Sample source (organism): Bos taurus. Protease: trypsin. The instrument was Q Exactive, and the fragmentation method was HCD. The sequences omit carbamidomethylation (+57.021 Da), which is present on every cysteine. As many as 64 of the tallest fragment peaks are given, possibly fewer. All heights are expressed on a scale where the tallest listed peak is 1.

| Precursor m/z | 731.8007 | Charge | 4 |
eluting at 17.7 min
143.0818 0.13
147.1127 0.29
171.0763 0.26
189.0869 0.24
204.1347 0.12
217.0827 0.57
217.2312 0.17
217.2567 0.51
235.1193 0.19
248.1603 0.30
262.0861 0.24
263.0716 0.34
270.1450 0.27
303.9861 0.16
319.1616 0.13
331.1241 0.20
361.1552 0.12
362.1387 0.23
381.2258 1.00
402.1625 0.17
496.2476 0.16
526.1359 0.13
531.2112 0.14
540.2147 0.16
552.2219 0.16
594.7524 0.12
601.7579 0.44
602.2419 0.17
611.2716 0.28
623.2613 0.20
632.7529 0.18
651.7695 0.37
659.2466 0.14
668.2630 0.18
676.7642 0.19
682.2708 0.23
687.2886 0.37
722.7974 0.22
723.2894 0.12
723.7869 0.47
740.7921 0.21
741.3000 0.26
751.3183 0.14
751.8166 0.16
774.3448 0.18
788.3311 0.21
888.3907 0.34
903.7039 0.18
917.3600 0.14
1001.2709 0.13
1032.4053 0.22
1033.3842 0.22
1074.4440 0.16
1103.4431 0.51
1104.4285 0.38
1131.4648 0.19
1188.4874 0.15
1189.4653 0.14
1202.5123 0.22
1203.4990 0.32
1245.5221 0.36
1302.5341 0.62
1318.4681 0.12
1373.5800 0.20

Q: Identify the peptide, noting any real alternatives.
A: TDNAGDQHGGGGGGGGGAGAAGGGGGENYDDPHK - firm

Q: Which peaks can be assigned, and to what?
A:
  143.0818 internal AA
  147.1127 y1
  189.0869 a2
  217.0827 b2
  235.1193 internal PH
  331.1241 b3
  381.2258 y3
  402.1625 b4
  496.2476 y4
  594.7524 y11++
  611.2716 y5
  623.2613 y12++
  651.7695 y13++
  668.2630 b17-NH3++
  676.7642 b17++
  687.2886 y14++
  722.7974 y15++
  740.7921 b19++
  741.3000 b19++ iso1
  751.3183 y16++
  751.8166 y16++ iso1
  774.3448 y6
  888.3907 y7
  917.3600 b25-NH3++
  1074.4440 y9
  1103.4431 y27-NH3++
  1131.4648 y10
  1188.4874 y11
  1245.5221 y12
  1302.5341 y13
  1373.5800 y14

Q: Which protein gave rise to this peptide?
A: Heteroous nuclear ribonucleoprotein L (HNRNPL, A0AAA9T365), residues 63 to 96.

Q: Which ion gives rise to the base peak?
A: m/z 381.2258 is y3: the last 3 residues (PHK), charge 1+.